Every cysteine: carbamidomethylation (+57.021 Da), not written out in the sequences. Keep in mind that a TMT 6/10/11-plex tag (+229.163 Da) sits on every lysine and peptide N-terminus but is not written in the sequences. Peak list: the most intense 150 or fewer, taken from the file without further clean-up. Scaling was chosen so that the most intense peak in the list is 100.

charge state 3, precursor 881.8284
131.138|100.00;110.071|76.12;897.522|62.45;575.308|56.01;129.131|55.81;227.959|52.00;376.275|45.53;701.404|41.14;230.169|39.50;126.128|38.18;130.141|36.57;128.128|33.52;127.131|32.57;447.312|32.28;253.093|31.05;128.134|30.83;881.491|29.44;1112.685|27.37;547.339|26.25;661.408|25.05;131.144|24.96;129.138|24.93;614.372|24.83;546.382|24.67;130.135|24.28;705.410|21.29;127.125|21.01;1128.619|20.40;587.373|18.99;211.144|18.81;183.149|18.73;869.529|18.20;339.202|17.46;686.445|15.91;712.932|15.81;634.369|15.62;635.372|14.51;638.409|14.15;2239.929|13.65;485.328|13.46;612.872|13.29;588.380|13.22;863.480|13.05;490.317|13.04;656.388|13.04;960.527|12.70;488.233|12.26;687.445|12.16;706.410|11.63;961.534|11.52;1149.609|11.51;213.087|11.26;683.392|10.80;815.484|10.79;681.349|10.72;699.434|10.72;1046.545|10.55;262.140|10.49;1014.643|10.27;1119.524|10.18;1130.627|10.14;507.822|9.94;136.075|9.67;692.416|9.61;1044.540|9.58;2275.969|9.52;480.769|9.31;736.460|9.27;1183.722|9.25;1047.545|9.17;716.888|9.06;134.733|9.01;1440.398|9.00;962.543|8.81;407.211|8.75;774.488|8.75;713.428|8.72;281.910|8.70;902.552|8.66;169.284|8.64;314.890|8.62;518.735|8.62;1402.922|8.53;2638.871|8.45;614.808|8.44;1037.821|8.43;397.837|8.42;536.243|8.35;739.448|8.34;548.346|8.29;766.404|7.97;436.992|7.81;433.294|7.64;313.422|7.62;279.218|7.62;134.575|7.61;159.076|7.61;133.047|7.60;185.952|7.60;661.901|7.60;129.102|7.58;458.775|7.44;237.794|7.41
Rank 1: LAAESPVHDPDVAPLQIDVAK - firm
PTMs: only the fixed ones; Formula: C113[13C]8H197N27[15N]2O36; Precursor error: -1.9 ppm; Intensity explained: 54%; Bonds covered: 14 of 20; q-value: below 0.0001
Fragment ions:
m/z 131.138: tag reporter
m/z 110.071: immonium H
m/z 897.522: b7
m/z 575.308: b9^2
m/z 129.131: tag reporter
m/z 376.275: y1
m/z 701.404: b5
m/z 230.169: intact tag
m/z 126.128: tag reporter
m/z 130.141: tag reporter
m/z 128.128: tag reporter
m/z 127.131: tag reporter
m/z 447.312: y2
m/z 128.134: tag reporter
m/z 1112.685: y8
m/z 661.408: y4
m/z 131.144: tag reporter
m/z 129.138: tag reporter
m/z 614.372: b4
m/z 546.382: y3
m/z 130.135: tag reporter
m/z 127.125: tag reporter
m/z 869.529: a7
m/z 339.202: internal PLQ
m/z 485.328: b3
m/z 1149.609: b9
m/z 683.392: b5-18
m/z 681.349: b11^2
m/z 1183.722: y9
m/z 774.488: y5
m/z 902.552: y6
m/z 766.404: b13^2

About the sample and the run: Sample origin: Drosophila melanogaster. The sample: material: embryos; time: 18-24 h after egg laying; extract: anti-HA immunoprecipitation; mixed conditions: BRWD3-HA IP and Oregon-R control IP, 3 replicates each. The protein sample was treated with trypsin for digestion. How were the spectra acquired? On Orbitrap Fusion, using HCD.